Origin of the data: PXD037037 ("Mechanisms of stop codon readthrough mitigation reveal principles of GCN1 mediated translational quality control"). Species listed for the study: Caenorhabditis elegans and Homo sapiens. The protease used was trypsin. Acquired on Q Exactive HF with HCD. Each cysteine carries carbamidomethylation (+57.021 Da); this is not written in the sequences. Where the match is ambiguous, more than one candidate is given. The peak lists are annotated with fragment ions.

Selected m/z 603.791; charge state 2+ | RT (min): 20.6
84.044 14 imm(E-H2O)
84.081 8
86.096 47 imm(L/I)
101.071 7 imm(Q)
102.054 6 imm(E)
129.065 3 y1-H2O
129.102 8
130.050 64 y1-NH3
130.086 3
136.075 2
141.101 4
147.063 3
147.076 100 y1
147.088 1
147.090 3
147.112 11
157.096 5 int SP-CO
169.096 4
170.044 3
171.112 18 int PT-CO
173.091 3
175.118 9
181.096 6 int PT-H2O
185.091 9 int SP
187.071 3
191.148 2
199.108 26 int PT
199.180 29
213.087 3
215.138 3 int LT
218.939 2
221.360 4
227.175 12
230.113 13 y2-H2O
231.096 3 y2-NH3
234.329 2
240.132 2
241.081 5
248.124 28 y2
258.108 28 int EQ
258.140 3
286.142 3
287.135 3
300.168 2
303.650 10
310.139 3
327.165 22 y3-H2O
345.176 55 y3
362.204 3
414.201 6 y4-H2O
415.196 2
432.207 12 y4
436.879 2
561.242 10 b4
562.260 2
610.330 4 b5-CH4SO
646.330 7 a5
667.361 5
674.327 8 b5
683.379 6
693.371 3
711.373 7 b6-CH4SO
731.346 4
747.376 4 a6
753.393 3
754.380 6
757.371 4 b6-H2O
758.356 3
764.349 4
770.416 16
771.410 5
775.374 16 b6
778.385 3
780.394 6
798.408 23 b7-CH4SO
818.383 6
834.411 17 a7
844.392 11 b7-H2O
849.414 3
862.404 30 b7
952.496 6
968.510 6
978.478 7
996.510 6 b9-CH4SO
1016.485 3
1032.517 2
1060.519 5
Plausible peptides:
- REQM[Oxidation]LTSPTQ (confidence 99%)
Modifications: oxidation on M4
Backbone bonds with an ion: 6 of 9
Residues whose order the peaks leave open: R1-M4